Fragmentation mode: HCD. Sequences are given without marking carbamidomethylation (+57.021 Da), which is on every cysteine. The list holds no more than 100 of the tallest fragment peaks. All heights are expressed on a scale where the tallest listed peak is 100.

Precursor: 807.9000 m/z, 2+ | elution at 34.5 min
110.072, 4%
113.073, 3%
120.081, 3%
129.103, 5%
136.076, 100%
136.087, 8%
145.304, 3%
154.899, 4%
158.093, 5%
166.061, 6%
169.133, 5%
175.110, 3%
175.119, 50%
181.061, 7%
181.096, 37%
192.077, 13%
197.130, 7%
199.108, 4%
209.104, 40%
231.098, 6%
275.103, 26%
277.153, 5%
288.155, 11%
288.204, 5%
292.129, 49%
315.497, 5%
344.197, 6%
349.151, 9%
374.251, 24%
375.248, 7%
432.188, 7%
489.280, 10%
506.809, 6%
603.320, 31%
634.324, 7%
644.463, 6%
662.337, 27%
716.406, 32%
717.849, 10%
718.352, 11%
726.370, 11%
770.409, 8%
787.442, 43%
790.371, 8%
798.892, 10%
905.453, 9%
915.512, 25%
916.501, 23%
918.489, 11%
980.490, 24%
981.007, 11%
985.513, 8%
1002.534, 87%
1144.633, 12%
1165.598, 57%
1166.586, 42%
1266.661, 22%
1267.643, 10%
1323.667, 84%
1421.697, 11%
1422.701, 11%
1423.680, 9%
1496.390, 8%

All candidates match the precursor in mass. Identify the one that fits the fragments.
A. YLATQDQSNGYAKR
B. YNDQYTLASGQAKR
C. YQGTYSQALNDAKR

Best fit: C
Matched ions (b and y): 4 for A, 3 for B and 13 for C.

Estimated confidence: 99%
Fragment assignments:
136.08,imm(Y)
158.09,y1-17
175.12,y1
275.10,b2-17
292.13,b2
349.15,b3
374.25,y3
432.19,b4-18
489.28,y4
603.32,y5
662.34,y12(2+)
716.41,y6
717.85,y13-17(2+)
718.35,y13-17(2+) iso1
726.37,y13(2+)
770.41,y7-17
787.44,y7
798.89,parent-18(2+)
985.51,y9-17
1002.53,y9
1165.60,y10
1323.67,y12